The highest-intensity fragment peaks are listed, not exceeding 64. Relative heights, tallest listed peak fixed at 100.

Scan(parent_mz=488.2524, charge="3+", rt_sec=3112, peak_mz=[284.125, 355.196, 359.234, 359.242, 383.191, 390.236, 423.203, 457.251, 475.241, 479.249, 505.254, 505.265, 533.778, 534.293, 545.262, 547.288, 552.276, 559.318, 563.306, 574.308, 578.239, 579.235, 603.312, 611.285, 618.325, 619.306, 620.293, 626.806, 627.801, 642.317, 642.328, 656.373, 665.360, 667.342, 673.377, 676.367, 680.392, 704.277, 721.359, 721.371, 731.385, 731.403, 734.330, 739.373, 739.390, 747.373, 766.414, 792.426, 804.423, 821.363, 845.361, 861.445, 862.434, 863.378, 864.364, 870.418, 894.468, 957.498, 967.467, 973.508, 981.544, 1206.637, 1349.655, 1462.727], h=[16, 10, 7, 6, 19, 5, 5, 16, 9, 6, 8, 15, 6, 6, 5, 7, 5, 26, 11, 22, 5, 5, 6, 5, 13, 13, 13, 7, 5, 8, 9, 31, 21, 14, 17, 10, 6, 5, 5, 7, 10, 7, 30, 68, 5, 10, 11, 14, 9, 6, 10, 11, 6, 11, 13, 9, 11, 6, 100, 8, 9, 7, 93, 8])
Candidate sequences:
  IPDAVPMPHN[Deamidated]GSVK: 98%
Calculated monoisotopic mass: 1461.7286 Da; Precursor error: +4.6 ppm; Matched intensity: 42%; Backbone bonds with an ion: 9 of 13; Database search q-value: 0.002; Order not shown by the fragments: D3-A4, G11-K14
Peaks accounted for: {"y9": 967.47, "y13": 1349.66, "y7": 739.37, "PDAV internal": 383.19, "PDA internal": 284.13, "y5": 505.27, "y8": 870.42, "y9-H2O++": 475.24, "y6": 642.32, "y12++": 626.81, "y10++": 533.78, "PDAVPM internal": 611.29, "PMPHN[Deamidated] internal": 578.24, "y7-H2O": 721.36, "y4": 390.24}

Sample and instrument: For digestion, trypsin was used. Instrument used: timsTOF HT.